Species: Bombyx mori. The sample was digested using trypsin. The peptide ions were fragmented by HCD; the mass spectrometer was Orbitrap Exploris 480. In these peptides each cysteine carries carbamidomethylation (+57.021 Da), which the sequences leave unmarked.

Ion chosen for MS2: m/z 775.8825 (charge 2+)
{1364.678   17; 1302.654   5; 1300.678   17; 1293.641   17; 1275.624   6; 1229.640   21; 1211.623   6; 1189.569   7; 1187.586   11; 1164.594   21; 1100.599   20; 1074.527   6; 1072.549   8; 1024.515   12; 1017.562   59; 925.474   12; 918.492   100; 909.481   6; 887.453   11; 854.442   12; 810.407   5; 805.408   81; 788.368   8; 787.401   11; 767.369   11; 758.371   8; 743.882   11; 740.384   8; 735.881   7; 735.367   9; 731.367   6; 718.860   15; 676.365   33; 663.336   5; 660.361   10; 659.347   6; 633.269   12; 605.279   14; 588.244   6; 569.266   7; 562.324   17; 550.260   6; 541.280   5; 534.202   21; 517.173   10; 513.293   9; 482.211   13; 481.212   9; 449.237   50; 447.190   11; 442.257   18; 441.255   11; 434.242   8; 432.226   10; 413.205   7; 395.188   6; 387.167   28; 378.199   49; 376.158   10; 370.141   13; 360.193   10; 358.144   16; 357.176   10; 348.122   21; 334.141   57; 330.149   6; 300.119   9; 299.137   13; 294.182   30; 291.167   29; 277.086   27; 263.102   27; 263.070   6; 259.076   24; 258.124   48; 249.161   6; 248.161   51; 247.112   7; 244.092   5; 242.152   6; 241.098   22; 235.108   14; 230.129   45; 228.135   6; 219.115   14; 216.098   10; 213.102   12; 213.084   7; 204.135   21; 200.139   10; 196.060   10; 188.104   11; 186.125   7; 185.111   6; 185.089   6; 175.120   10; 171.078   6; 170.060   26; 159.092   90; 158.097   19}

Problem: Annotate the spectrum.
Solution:
- 204.135: y2
- 291.167: y3
- 378.199: y4
- 449.237: y5
- 562.324: y6
- 676.365: y7
- 805.408: y8
- 918.492: y9
- 1017.562: y10
- 1164.594: y11
- 1293.641: y12
- 1364.678: y13
- 258.124: b2
- 387.167: b3
- 534.202: b4
- 633.269: b5
- 186.125: y2-H2O
- 360.193: y4-H2O
- 787.401: y8-H2O
- 1100.599: y11-CH4SO
- 1229.640: y12-CH4SO
- 1275.624: y12-H2O
- 1300.678: y13-CH4SO
- 230.129: a2
- 605.279: a5
- 743.882: precursor-CH4SO++
- 767.369: precursor-NH3++
- 200.139: int(NI-CO)
- 216.098: int(EN-CO)
- 219.115: int(M(ox)V-CO)
- 228.135: int(NI)
- 244.092: int(EN)
- 247.112: int(M(ox)V)
- 259.076: int(EM(ox)-H2O)
- 277.086: int(EM(ox))
- 348.122: int(AEM(ox))
- 357.176: int(IEN)
- 447.190: int(AEM(ox)V)
- 159.092: W immonium

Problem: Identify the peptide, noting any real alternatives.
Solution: WAEM(ox)VIENIASSGK, 0.99
Likely co-fragmented peptide: LPDSLHFTYLDTK/2 at m/z 775.40, with y2 248.161, b4 413.205, y6 740.384, y7 887.453, y8 1024.515, b9 1074.527